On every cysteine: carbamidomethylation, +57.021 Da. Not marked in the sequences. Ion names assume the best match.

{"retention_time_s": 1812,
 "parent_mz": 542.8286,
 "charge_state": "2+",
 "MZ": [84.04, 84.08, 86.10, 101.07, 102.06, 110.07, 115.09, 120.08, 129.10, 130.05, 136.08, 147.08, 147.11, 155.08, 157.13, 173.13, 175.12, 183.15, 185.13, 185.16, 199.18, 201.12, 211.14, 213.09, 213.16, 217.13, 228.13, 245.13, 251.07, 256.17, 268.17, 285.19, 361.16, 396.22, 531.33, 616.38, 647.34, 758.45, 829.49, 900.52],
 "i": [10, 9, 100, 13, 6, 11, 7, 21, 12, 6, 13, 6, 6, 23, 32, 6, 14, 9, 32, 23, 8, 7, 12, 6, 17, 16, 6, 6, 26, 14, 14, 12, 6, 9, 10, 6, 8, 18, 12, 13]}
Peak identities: 86.10 is Imm-L/I | 185.13 is b2 | 157.13 is a2 | 185.16 is internal IV-CO | 758.45 is y8 | 213.16 is internal IV | 175.12 is y1 | 256.17 is b3 | 900.52 is y10 | 829.49 is y9 | 531.33 is y5 | 201.12 is internal SI | 173.13 is internal SI-CO | 228.13 is internal GGL
Top hit: ALAAGGLGSIVR
Chance of being right: 85%
Lower-ranked matches: none of these (15%)
Modified residues: none
Error: +2.4 ppm
Bonds covered: 5 of 11
Neutral mass: 1083.643 Da
Stretches of unproven order: A1-L2, G5-L7, G8-V11

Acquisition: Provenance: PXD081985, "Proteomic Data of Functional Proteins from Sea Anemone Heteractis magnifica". Recorded for this sample: organism: Heteractis magnifica; material: tentacle tissue. Cleaved with trypsin. The mass spectrometer used was Q Exactive, with HCD as the fragmentation method.